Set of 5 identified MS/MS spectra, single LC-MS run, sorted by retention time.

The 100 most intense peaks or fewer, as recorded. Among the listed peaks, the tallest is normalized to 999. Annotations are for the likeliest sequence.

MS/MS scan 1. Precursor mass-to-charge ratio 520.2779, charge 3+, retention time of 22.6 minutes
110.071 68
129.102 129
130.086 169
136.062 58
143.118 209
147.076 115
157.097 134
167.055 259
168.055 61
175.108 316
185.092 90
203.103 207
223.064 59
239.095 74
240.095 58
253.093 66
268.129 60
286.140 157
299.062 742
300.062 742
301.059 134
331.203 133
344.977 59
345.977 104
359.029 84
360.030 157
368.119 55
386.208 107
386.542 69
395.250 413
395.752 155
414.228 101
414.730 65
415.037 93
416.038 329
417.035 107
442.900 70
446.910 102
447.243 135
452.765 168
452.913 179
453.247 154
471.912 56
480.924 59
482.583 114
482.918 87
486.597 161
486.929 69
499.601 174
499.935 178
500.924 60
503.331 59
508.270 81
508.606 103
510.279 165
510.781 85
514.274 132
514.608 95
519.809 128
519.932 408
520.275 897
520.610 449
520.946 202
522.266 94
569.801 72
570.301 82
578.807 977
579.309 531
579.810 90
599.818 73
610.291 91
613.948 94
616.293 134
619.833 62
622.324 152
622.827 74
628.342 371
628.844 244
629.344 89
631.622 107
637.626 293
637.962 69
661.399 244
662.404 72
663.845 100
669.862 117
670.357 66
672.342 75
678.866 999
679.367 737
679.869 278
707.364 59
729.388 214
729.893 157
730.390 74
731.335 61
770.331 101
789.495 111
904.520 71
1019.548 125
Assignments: 503.33 [y4] | 661.40 [y6 +GT] | 331.20 [y6^2] | 789.50 [y7 +K] | 395.25 [y7^2] | 904.52 [y8 +D] | 452.77 [y8^2] | 1019.55 [y9 +D] | 510.28 [y9^2] | 578.81 [y10^2 +H] | 628.34 [y11^2 +V] | 678.87 [y12^2 +T] | 452.91 [y12^3] | 729.39 [y13^2 +T] | 486.60 [y13^3] | 203.10 [b2 +TT] | 770.33 [b7] | 569.80 [y10-H2O^2] | 619.83 [y11-NH3^2] | 669.86 [y12-H2O^2] | 185.09 [b2-H2O] | 286.14 [b3-H2O] | 522.27 [b5-H2O] | 175.11 [a2] | 514.27 [parent-H2O^3] | 520.28 [parent^3] | 253.09 [internal HD] | 368.12 [internal HDD] | 110.07 [H immonium] | 395.75 [y7^2 13C] | 453.25 [y12^3 13C] | 486.93 [y13^3 13C] | 510.78 [y9^2 13C] | 514.61 [parent-H2O^3 13C] | 520.61 [parent^3 13C] | 520.95 [parent^3 13C2] | 570.30 [y10-H2O^2 13C] | 579.31 [y10^2 13C] | 579.81 [y10^2 13C2] | 628.84 [y11^2 13C] | 629.34 [y11^2 13C2] | 662.40 [y6 13C] | 679.37 [y12^2 13C] | 679.87 [y12^2 13C2] | 729.89 [y13^2 13C] | 730.39 [y13^2 13C2]
Likeliest peptide: TTTVHDDKGTKRSI
ID confidence: high

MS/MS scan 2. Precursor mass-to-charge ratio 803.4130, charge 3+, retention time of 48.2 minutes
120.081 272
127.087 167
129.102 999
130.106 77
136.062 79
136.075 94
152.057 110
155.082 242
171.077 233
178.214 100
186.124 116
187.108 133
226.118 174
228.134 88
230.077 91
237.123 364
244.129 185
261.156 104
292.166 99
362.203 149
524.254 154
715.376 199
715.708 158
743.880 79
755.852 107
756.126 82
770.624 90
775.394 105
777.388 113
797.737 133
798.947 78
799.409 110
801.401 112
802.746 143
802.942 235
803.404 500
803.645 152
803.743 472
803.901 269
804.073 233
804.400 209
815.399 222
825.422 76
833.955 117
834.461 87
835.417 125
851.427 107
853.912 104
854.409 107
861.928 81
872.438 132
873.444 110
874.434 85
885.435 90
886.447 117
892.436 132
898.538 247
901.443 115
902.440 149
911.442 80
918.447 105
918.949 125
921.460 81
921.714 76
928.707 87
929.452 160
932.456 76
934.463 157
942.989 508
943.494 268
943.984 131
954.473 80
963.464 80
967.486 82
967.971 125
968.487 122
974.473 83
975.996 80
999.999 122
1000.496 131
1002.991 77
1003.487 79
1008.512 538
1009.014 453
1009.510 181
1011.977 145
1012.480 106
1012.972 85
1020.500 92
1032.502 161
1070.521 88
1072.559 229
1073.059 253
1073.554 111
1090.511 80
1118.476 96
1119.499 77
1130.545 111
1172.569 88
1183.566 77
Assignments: 261.16 [y2 +NK] | 362.20 [y3 +T] | 898.54 [y8] | 833.96 [y15^2] | 942.99 [y17^2 +SM] | 1008.51 [y18^2 +M] | 1072.56 [y19^2 +K] | 715.38 [y19^3] | 524.25 [b4] | 755.85 [b13^2] | 853.91 [b15^2 +PV] | 129.10 [y1-H2O] | 244.13 [y2-NH3] | 1000.00 [y18-NH3^2] | 901.44 [b16-H2O^2] | 237.12 [a2] | 797.74 [parent-NH3^3] | 136.08 [Y immonium] | 130.11 [y1-H2O 13C] | 715.71 [y19^3 13C] | 834.46 [y15^2 13C] | 854.41 [b15^2 13C] | 943.49 [y17^2 13C] | 1000.50 [y18-NH3^2 13C] | 1009.01 [y18^2 13C] | 1009.51 [y18^2 13C2] | 1073.06 [y19^2 13C] | 1073.55 [y19^2 13C2]
Likeliest peptide: TYKMSMANRGQNQPVLNITNK
ID confidence: high

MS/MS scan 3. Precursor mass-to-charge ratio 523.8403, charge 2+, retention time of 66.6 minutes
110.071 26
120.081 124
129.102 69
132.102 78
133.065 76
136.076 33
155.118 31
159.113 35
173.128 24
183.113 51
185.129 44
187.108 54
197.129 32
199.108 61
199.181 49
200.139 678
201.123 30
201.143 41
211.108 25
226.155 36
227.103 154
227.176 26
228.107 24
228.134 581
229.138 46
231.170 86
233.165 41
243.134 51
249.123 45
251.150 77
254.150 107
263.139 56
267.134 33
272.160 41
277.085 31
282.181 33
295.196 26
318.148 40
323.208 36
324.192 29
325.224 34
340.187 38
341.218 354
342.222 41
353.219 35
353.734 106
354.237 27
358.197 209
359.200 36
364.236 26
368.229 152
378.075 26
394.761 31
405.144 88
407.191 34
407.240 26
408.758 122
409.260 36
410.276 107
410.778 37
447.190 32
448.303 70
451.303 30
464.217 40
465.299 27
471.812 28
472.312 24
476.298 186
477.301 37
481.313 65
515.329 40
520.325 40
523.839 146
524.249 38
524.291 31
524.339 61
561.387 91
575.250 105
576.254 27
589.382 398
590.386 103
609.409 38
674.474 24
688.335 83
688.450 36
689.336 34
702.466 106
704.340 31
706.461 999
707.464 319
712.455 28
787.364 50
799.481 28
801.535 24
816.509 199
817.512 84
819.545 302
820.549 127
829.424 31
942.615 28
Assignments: 231.17 [y2 +IV] | 368.23 [y3 +H] | 481.31 [y4 +L] | 609.41 [y5 +K] | 706.46 [y6 +P] | 353.73 [y6^2] | 819.55 [y7 +L] | 410.28 [y7^2] | 228.13 [b2 +NL] | 341.22 [b3 +L] | 816.51 [b7] | 408.76 [b7^2] | 465.30 [b8^2 +I] | 211.11 [b2-NH3] | 323.21 [b3-H2O] | 324.19 [b3-NH3] | 799.48 [b7-NH3] | 200.14 [a2] | 515.33 [parent-NH3^2] | 523.84 [parent^2] | 199.18 [internal LL-CO] | 226.16 [internal PK] | 227.18 [internal LL] | 251.15 [internal LH] | 364.24 [internal LHI] | 476.30 [internal PKLH] | 589.38 [internal PKLHI] | 110.07 [H immonium] | 201.14 [a2 13C] | 229.14 [b2 13C] | 342.22 [b3 13C] | 354.24 [y6^2 13C] | 409.26 [b7^2 13C] | 410.78 [y7^2 13C] | 477.30 [internal PKLH 13C] | 524.34 [parent^2 13C] | 590.39 [internal PKLHI 13C] | 707.46 [y6 13C] | 817.51 [b7 13C] | 820.55 [y7 13C]
Likeliest peptide: NLLPKLHIV
ID confidence: high

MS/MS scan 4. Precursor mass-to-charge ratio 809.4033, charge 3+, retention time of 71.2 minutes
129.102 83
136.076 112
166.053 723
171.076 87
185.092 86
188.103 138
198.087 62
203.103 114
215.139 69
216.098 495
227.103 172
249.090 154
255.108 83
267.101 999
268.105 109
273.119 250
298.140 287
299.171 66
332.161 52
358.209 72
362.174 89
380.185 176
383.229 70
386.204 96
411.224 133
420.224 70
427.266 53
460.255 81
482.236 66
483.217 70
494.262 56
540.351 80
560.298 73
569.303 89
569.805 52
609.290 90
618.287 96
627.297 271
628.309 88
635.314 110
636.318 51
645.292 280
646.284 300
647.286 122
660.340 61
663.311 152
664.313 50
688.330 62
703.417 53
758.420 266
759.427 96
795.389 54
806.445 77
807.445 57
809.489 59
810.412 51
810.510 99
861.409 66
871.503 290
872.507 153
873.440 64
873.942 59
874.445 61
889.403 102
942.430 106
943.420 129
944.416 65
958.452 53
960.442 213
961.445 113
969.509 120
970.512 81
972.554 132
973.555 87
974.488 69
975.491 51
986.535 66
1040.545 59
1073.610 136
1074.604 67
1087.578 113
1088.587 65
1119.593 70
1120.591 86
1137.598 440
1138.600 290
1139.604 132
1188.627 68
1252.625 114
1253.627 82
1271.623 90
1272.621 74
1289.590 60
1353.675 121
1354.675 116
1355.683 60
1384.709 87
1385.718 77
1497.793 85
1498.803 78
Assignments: 166.05 [y1 +M[Oxidation]] | 267.10 [y2 +T] | 380.19 [y3 +L] | 806.45 [y7] | 969.51 [y8 +Y] | 1040.55 [y9 +A] | 1137.60 [y10 +P] | 569.30 [y10^2] | 1252.63 [y11 +D] | 1353.68 [y12 +T] | 216.10 [b2 +NT] | 273.12 [b3 +G] | 386.20 [b4 +L] | 663.31 [b7 +GGY] | 889.40 [b9 +PE] | 960.44 [b10 +A] | 1289.59 [b13 +ITD] | 203.10 [y2-CH4SO] | 249.09 [y2-H2O] | 362.17 [y3-H2O] | 660.34 [y6-H2O] | 1119.59 [y10-H2O] | 560.30 [y10-H2O^2] | 1188.63 [y11-CH4SO] | 873.44 [y16-H2O^2] | 198.09 [b2-H2O] | 255.11 [b3-H2O] | 482.24 [b6-H2O] | 483.22 [b6-NH3] | 646.28 [b7-NH3] | 942.43 [b10-H2O] | 943.42 [b10-NH3] | 188.10 [a2] | 358.21 [a4] | 635.31 [a7] | 861.41 [a9] | 215.14 [internal IT] | 227.10 [internal PE] | 298.14 [internal PEA] | 299.17 [internal GQI] | 332.16 [internal PAY] | 411.22 [internal PEAI] | 420.22 [internal AYKG] | 427.27 [internal KGQI] | 460.26 [internal PAYK] | 627.30 [internal PEAITD] | 136.08 [Y immonium] | 268.11 [y2 13C] | 569.81 [y10^2 13C] | 636.32 [a7 13C] | 647.29 [b7-NH3 13C] | 664.31 [b7 13C] | 807.45 [y7 13C] | 873.94 [y16-H2O^2 13C] | 874.45 [y16-H2O^2 13C2] | 944.42 [b10-NH3 13C] | 961.45 [b10 13C] | 970.51 [y8 13C] | 1120.59 [y10-H2O 13C] | 1138.60 [y10 13C] | 1139.60 [y10 13C2] | 1253.63 [y11 13C] | 1354.68 [y12 13C] | 1355.68 [y12 13C2]
Likeliest peptide: NTGLGGYPEAITDPAYKGQILTM[Oxidation]
ID confidence: high

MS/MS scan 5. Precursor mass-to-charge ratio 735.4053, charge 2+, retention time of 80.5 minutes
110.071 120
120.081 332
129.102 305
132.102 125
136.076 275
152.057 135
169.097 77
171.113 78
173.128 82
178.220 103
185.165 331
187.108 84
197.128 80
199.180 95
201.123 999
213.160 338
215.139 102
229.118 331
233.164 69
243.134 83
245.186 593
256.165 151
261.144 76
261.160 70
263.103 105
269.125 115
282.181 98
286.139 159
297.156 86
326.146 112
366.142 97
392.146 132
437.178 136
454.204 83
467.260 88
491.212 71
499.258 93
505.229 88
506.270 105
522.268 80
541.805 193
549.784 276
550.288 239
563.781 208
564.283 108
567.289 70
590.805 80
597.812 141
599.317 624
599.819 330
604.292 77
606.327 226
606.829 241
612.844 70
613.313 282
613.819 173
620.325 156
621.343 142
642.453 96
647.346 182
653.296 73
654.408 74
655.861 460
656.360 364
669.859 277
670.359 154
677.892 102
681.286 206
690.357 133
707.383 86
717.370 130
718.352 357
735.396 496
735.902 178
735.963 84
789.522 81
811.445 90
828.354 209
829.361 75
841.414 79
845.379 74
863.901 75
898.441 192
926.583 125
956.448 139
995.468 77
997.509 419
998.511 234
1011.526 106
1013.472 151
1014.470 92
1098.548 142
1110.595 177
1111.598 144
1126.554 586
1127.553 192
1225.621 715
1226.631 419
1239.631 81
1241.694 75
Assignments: 132.10 [y1 +I] | 245.19 [y2 +L] | 642.45 [y6] | 789.52 [y7 +F] | 926.58 [y8 +H] | 1241.69 [y11 +GEE] | 621.34 [y11^2] | 677.89 [y12^2 +L] | 229.12 [b2 +DL] | 286.14 [b3 +G] | 681.29 [b6 +EEH] | 828.35 [b7 +F] | 956.45 [b8 +K] | 1013.47 [b9 +G] | 1126.55 [b10 +L] | 563.78 [b10^2] | 1225.62 [b11 +V] | 613.31 [b11^2] | 669.86 [b12^2 +L] | 995.47 [b9-H2O] | 201.12 [a2] | 110.07 [H immonium] | 120.08 [F immonium] | 564.28 [b10^2 13C] | 613.82 [b11^2 13C] | 670.36 [b12^2 13C] | 829.36 [b7 13C] | 1014.47 [b9 13C] | 1127.55 [b10 13C] | 1226.63 [b11 13C]
Likeliest peptide: DLGEEHFKGLVLI
ID confidence: high

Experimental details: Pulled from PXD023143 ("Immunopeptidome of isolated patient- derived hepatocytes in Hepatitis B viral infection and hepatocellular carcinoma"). Taxon: Homo sapiens. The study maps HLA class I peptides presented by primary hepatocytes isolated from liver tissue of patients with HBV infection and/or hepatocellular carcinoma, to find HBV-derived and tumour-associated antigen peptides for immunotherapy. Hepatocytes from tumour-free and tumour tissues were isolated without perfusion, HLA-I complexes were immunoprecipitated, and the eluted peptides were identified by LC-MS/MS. Sample details: extract: HLA-I bound peptides (immunoprecipitation). Keep in mind that nobody digested this sample with a protease before measuring it. Recorded with HCD fragmentation (instrument: Orbitrap Fusion Lumos).